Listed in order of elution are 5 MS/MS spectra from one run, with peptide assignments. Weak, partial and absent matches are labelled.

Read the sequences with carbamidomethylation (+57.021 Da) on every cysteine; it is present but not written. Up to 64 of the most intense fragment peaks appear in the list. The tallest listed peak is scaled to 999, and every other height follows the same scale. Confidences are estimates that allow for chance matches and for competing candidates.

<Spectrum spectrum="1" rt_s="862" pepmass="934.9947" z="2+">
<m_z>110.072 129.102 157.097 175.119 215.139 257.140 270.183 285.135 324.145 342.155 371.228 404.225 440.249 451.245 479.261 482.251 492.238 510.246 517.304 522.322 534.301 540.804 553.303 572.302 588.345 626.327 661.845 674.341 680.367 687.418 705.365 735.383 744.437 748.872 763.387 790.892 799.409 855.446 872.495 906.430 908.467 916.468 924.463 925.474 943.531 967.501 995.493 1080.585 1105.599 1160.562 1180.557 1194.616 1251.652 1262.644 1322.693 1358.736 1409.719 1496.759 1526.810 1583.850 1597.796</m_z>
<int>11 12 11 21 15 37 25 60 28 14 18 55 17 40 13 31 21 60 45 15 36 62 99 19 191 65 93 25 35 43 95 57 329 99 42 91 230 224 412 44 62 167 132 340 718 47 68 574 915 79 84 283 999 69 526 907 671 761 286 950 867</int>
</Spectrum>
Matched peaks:
175.119: y1 +R
404.225: y4 +SAA
517.304: y5 +L
588.345: y6 +A
687.418: y7 +V
744.437: y8 +G
872.495: y9 +Q
943.531: y10 +A
1080.585: y11 +H
540.804: y11++
1194.616: y12 +N
1251.652: y13 +G
626.327: y13++
1322.693: y14 +A
661.845: y14++
1409.719: y15 +S
705.365: y15++
1496.759: y16 +S
748.872: y16++
1597.796: y17 +T
799.409: y17++
157.097: b2 +GV
270.183: b3 +I
371.228: b4 +T
924.463: b10
995.493: b11 +A
1180.557: b13 +QG
790.892: y17-NH3++
440.249: b5-H2O
906.430: b10-H2O
129.102: a2
967.501: a11
925.474: parent-NH3++
215.139: internal IT
110.072: immonium H
Ranking: {"GVITSSAGNHAQGVALSAAR via the M+2 peak": 0.99}

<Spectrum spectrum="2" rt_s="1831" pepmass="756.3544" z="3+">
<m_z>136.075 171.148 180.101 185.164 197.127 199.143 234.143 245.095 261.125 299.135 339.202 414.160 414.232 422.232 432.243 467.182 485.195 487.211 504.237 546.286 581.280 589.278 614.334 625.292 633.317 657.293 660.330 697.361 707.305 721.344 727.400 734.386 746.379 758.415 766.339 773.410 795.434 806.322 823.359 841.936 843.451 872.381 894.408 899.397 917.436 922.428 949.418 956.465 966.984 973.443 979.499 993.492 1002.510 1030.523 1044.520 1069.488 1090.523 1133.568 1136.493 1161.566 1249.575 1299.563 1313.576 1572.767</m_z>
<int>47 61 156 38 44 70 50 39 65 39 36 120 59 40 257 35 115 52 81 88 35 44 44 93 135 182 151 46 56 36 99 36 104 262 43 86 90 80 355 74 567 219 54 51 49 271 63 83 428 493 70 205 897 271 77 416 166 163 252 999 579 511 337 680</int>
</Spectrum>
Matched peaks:
504.237: y4
660.330: y6 +GV
823.359: y7 +M[+31.9898]
922.428: y8 +V
1069.488: y9 +F
1313.576: y11 +PM[+15.9949]
657.293: y11++
899.397: y16++
199.143: b2 +VV
487.211: y4-NH3
806.322: y7-NH3
1249.575: y11-CH4SO
625.292: y11-CH4SO++
171.148: a2
Ranking: {"VVISAPSNDAPM[+15.9949]FVM[+31.9898]GVNNEK": 0.40}

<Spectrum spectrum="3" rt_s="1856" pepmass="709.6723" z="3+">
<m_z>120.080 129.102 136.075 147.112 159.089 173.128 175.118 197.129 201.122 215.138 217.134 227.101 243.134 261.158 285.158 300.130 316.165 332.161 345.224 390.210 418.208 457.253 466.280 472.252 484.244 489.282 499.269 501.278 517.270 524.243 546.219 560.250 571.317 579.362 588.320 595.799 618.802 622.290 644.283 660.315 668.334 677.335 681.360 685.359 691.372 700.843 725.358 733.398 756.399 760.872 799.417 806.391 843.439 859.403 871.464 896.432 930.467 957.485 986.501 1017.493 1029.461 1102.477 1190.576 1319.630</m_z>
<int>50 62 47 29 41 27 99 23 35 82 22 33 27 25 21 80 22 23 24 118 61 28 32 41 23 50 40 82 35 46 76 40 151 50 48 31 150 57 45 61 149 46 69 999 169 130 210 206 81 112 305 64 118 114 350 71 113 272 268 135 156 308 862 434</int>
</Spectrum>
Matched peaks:
175.118: y1 +R
501.278: y5
588.320: y6 +S
685.359: y7 +P
756.399: y8 +A
843.439: y9 +S
930.467: y10 +S
1017.493: y11 +S
418.208: b5
517.270: b6 +V
484.244: y5-NH3
668.334: y7-NH3
499.269: b6-H2O
390.210: a5
489.282: a6
332.161: internal PFS
120.080: immonium F
Ranking: {"GGFVGVPFSSSSSSSAPSPSAAR via the M+1 peak": 0.90}

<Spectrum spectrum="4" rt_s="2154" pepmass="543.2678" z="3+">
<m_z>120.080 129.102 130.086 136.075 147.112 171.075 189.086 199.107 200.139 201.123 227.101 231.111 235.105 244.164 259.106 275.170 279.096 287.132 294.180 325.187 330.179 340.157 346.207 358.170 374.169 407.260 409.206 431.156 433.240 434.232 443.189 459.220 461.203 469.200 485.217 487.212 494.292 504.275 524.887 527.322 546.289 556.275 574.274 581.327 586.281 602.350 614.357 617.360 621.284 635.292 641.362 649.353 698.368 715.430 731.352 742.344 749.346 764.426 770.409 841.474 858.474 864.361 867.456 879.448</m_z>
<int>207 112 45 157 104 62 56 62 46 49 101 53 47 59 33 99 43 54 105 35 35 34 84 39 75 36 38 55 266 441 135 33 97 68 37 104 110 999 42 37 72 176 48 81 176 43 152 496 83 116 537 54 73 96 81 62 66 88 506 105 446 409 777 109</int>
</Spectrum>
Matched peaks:
147.112: y1 +K
275.170: y3 +GA
346.207: y4 +A
433.240: y5 +S
504.275: y6 +A
617.360: y7 +L
764.426: y8 +F
879.448: y9 +D
358.170: b3 +N[+0.9840]NK
487.212: b4 +E
586.281: b5 +V
749.346: b6 +Y
864.361: b7 +D
129.102: y1-H2O
130.086: y1-NH3
200.139: y2-H2O
201.123: y2-NH3
340.157: b3-H2O
171.075: b3-NH3++
469.200: b4-H2O
235.105: b4-H2O++
330.179: a3
459.220: a4
279.096: internal YD
287.132: internal ASAG
120.080: immonium F
136.075: immonium Y
Ranking: {"N[+0.9840]NKEVYDFLASAGAK": 0.55, "NN[+0.9840]KEVYDFLASAGAK": 0.40}

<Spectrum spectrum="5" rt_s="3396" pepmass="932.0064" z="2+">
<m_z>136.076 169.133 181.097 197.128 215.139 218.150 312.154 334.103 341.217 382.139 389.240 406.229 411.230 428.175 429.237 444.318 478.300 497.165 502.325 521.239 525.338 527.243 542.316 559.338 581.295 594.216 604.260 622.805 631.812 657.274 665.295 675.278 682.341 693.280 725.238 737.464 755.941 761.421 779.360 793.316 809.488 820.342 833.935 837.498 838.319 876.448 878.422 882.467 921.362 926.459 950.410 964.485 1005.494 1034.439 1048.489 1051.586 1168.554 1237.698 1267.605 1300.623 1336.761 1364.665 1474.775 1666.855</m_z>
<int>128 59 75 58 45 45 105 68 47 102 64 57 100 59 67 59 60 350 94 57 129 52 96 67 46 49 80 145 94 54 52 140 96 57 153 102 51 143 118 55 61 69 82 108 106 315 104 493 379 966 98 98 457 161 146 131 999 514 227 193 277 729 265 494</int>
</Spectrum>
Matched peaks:
389.240: y3 +LEK
502.325: y4 +L
1051.586: y9
1237.698: y11 +SV
1336.761: y12 +V
1666.855: y15 +TND
833.935: y15++
882.467: y16++ +P
197.128: b2 +VP
527.243: b5 +TND
1048.489: b10
1474.775: b14
169.133: a2
428.175: internal PTND
Ranking: {"VPTNDVSVVDLTVLLEK plus a sodium ion in place of a proton (+21.982 Da), site not determined": 0.90}

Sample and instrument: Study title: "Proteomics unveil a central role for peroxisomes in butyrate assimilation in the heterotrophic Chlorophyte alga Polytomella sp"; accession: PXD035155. Sample: Polytomella sp. SAG 198.80. The sample: strain: SAG 198.80; material: cells; medium: HAP medium with acetate (1 gC/L); time: exponential growth phase. Enzymatic digestion was performed using trypsin. Instrument for these spectra: Q Exactive HF.